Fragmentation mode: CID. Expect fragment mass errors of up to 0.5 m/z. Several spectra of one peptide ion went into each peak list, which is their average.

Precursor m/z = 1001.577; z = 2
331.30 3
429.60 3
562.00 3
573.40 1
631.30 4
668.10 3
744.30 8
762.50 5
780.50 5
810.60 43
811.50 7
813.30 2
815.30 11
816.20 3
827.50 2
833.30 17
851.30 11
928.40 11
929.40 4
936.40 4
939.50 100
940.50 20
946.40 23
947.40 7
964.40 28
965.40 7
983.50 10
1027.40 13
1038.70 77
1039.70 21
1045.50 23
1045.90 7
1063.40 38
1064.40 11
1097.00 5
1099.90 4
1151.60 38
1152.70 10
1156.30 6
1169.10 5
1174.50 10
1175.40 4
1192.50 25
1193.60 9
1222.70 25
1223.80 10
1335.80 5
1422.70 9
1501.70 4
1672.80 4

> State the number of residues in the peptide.
19 amino acid residues.

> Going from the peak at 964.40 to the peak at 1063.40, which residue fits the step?
The gap equals 99.00 and corresponds to valine (V), which has a residue mass of 99.07.

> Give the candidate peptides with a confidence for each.
SYDTISLAIVEPIVAVLAK
Probability: 0.99

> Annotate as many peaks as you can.
331.30,y3+
810.60,y8+
811.50,y8+ iso1
833.30,b8-H2O+
851.30,b8+
936.40,a9+
939.50,y9+
940.50,y9+ iso1
946.40,b9-H2O+
964.40,b9+
965.40,b9+ iso1
1038.70,y10+
1039.70,y10+ iso1
1045.50,b10-H2O+
1063.40,b10+
1064.40,b10+ iso1
1151.60,y11+
1152.70,y11+ iso1
1174.50,b11-H2O+
1175.40,b11-H2O+ iso1
1192.50,b11+
1193.60,b11+ iso1
1222.70,y12+
1223.80,y12+ iso1
1335.80,y13+
1422.70,y14+
1501.70,b14+

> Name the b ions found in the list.
b8, b9, b10, b11 and b14.

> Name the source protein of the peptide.
Uncharacterized protein C4.03c (SPBC4.03c, Q9USS7), residues 618 to 636.

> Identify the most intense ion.
m/z 939.50 corresponds to y9+, i.e. the last 9 residues (EPIVAVLAK), charge 1+.

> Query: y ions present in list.
y3, y8, y9, y10, y11, y12, y13 and y14.